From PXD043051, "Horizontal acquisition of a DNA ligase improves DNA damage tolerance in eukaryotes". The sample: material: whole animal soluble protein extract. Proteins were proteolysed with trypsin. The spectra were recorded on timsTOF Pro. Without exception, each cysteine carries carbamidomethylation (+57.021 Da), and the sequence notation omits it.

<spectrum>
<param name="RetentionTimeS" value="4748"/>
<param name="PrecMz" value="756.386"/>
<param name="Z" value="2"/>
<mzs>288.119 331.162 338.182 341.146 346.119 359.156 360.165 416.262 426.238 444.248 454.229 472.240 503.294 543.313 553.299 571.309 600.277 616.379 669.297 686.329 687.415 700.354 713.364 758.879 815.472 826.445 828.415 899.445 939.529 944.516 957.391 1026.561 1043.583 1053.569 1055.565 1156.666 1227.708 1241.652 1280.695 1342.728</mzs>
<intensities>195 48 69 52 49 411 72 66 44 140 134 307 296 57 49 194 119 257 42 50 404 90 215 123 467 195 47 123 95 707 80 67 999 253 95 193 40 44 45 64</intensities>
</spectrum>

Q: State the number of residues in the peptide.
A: 12 residues in total.

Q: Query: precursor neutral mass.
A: 1510.757 Da. Working: subtract the proton mass 1.00728 from the m/z, then multiply by 2.

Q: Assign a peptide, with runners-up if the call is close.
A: ACNINILLFDYR (99%)

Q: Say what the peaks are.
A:
- 338.18: y2
- 346.12: b3
- 600.28: y4
- 669.30: b6-NH3
- 686.33: b6
- 713.36: y5
- 826.45: y6
- 939.53: y7
- 1053.57: y8
- 1280.70: y10

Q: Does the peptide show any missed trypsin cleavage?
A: It has none.

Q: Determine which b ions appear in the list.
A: b3 and b6.

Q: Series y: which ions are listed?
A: y2, y4, y5, y6, y7, y8 and y10.

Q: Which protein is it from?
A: Serine aminopeptidase S33 domain-containing protein (OXD698_LOCUS16859, A0A818ZXB1, Adineta steineri), residues 156 to 167 (not unique: other genes encoding it, 10).